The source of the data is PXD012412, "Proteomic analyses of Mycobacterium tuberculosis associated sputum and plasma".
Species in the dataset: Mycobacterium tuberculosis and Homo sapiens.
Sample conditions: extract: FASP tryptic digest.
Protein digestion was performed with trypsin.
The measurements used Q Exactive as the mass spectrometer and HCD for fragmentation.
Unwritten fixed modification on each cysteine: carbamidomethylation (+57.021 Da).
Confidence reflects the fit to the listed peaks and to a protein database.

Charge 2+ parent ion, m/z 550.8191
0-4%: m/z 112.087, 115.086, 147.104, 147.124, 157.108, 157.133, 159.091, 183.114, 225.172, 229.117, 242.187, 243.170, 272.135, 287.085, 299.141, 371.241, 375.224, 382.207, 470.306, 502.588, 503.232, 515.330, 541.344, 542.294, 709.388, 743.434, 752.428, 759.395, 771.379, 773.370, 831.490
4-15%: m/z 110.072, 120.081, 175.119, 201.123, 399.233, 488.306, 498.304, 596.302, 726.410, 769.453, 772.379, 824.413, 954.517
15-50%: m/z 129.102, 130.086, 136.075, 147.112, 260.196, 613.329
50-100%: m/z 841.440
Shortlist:
#1 RLEVDIDIK: 99%
PTMs: none | Molecular formula: C48H85N13O16 | Monoisotopic mass: 1099.6237 Da | Explained intensity: 79% | Bonds covered: 6 of 8 | Protein: Fibrinogen alpha chain (FGA, P02671) | Precursor neutral mass: 1099.624 Da
Interpreted peaks: immonium R-NH3 = 112.087; y1-H2O = 129.102; y1-NH3 = 130.086; y1 = 147.112; internal-EV-CO = 201.123; internal-EV = 229.117; y2-H2O = 242.187; y2-NH3 = 243.170; y2 = 260.196; a3 = 371.241; y3 = 375.224; b3-NH3 = 382.207; b3 = 399.233; a4 = 470.306; y4 = 488.306; b4 = 498.304; b5-NH3 = 596.302; b5 = 613.329; b6-NH3 = 709.388; b6 = 726.410; b7-NH3 = 824.413; b7 = 841.440; b8 = 954.517